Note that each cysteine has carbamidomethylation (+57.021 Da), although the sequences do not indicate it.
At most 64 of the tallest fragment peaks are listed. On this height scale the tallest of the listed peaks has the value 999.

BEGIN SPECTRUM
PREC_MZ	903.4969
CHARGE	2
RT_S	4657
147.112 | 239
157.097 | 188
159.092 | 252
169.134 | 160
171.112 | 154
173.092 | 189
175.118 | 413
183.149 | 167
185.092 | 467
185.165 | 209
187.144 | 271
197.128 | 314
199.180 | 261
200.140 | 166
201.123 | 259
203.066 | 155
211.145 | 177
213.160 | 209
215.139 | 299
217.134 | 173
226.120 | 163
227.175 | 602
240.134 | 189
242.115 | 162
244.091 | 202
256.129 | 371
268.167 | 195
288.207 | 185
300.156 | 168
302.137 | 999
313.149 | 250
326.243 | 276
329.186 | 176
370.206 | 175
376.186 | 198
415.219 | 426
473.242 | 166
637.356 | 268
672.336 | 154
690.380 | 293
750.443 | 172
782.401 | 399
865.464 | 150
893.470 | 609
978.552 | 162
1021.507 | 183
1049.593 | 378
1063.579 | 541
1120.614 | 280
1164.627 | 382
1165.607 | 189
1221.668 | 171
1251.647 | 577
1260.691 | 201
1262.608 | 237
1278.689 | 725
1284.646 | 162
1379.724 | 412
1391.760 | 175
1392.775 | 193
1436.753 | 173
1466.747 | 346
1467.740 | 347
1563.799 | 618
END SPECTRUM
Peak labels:
mz,ion
302.137,b(3)
1278.689,y(12)
415.219,b(4)
1049.593,y(9)
1120.614,y(10)
326.243,int(VLL)
637.356,y(5)
147.112,y(1)
1260.691,y(12)-H2O
376.186,int(DIF)
1392.775,y(13) isotope
1391.760,y(13)
750.443,y(6)
1221.668,y(11)
300.156,int(ALD)
978.552,y(8)
203.066,b(2)
865.464,y(7)
Top candidate: SDVLLGTAALDIFETLK
Match confidence: 0.90
Runners-up: none
Modified residues: none; Elemental formula: C82H136N18O27; Theoretical neutral mass: 1804.9822 Da; Error: -1.7 ppm; Intensity explained: 29%; Backbone bonds with an ion: 12 of 16; Protein match: E3 ubiquitin-protein ligase (ITCH, A0A6J2FFD5); Protein's organism: Zalophus californianus

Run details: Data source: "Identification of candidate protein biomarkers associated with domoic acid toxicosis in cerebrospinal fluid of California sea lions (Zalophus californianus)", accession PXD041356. Sample origin: Zalophus californianus. Experimental condition: material: cerebrospinal fluid; setting: stranded animals in rehabilitation, collected post-mortem. Cleavage enzyme: trypsin. These spectra were measured on Orbitrap Fusion Lumos.